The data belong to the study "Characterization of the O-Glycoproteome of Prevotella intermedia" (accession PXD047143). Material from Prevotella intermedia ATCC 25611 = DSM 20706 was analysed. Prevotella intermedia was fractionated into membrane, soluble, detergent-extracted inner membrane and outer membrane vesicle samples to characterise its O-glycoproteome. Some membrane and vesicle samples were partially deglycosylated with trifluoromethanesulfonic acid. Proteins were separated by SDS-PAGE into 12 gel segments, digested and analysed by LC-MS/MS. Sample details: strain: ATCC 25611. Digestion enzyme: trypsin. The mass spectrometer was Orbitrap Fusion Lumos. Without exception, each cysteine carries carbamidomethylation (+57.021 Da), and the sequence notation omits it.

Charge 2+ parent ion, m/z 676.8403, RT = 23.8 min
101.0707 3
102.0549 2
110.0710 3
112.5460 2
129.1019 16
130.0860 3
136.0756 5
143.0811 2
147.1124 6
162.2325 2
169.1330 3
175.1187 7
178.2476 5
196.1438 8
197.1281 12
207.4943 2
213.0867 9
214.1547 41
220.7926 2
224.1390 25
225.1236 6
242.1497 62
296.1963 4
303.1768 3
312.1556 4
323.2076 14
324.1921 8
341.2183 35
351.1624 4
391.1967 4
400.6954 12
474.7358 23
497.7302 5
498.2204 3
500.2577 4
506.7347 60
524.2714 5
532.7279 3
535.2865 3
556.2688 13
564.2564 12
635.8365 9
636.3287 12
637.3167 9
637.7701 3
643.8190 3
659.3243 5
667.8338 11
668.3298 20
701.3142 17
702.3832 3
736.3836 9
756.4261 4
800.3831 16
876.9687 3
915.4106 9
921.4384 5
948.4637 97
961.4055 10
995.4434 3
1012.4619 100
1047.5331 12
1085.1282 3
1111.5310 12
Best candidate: QLVPDVHNM(+15.99)GAR, 0.99
Molecular formula: C56H93N19O18S | Monoisotopic mass: 1351.6667 Da | Mass error: -0.5 ppm | Intensity explained: 85% | Measured neutral mass: 1351.666 Da | Residues the ladder does not order: Q1-L2, N8-M9, G10-A11
Identified fragments:
101.0707: a1
110.0710: Imm-H
169.1330: int(VP-CO)
175.1187: y1
197.1281: int(VP)
213.0867: int(PD)
214.1547: a2
224.1390: b2-H2O
225.1236: b2-NH3
242.1497: b2
303.1768: y3
312.1556: int(VPD)
323.2076: b3-H2O
324.1921: b3-NH3
341.2183: b3
351.1624: y6 2+
400.6954: y7 2+
474.7358: y9-CH4SO 2+
497.7302: y9-H2O 2+
498.2204: y9-NH3 2+
500.2577: y5-CH4SO
506.7347: y9 2+
524.2714: y10-CH4SO 2+
535.2865: b5-H2O
556.2688: y10 2+
564.2564: y5
637.3167: y6-CH4SO
667.8338: p-H2O 2+
668.3298: p-NH3 2+
701.3142: y6
736.3836: y7-CH4SO
800.3831: y7
915.4106: y8
948.4637: y9-CH4SO
995.4434: y9-NH3
1012.4619: y9
1047.5331: y10-CH4SO
1111.5310: y10